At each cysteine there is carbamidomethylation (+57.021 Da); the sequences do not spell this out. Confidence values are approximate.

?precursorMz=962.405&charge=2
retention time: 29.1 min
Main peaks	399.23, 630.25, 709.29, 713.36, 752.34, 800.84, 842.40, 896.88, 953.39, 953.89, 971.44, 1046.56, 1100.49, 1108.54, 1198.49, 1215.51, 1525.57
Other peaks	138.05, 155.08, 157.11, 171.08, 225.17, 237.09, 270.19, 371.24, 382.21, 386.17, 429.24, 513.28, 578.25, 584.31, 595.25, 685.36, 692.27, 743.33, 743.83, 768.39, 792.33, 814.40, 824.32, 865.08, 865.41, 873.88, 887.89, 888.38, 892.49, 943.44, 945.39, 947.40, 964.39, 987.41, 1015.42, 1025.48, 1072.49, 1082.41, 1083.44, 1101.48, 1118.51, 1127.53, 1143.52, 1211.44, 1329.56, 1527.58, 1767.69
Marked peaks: {"y2": 237.09, "b2": 270.19, "a3": 371.24, "b3-NH3": 382.21, "int. DNR": 386.17, "b3": 399.23, "b5": 584.31, "y5": 595.25, "a6": 685.36, "y6-NH3": 692.27, "y6": 709.29, "b6": 713.36, "b12^2": 743.33, "b12^2 iso1": 743.83, "b13-NH3^2": 792.33, "b13^2": 800.84, "a7": 814.40, "y7": 824.32, "b7": 842.40, "b15^2": 887.89, "a8": 943.44, "prec-H2O^2": 953.39, "prec-NH3^2": 953.89, "b8": 971.44, "a9": 1072.49, "y9": 1082.41, "b9-NH3": 1083.44, "b9": 1100.49, "b10-NH3": 1198.49, "y10": 1211.44, "b10": 1215.51, "b11": 1329.56, "y13": 1525.57, "y15": 1767.69}
Proposed peptide: RLEGQEEEEDNRDSSM
Certainty: firm
Modified residues: none | Molecular formula: C73H118N24O35S | Calculated monoisotopic mass: 1922.7912 Da | Protein match: Chromogranin-A (CHGA, P10645) | Residues: 357-372 | Taxon: Homo sapiens

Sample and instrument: The sample is from Homo sapiens. Colon mucosal biopsies from gastrointestinal healthy rheumatoid arthritis patients were analysed by label-free proteomics to look for inflammatory bowel disease-related changes. This submission holds only the 11 rheumatoid arthritis patients, each biopsy run in technical triplicate; ulcerative colitis and control samples were deposited separately. Conditions of this sample: material: colon mucosa biopsy; clinical group: rheumatoid arthritis, gastrointestinal healthy; method: label-free LC-MS/MS, Q Exactive Plus, positive DDA. The spectra were recorded with HCD fragmentation.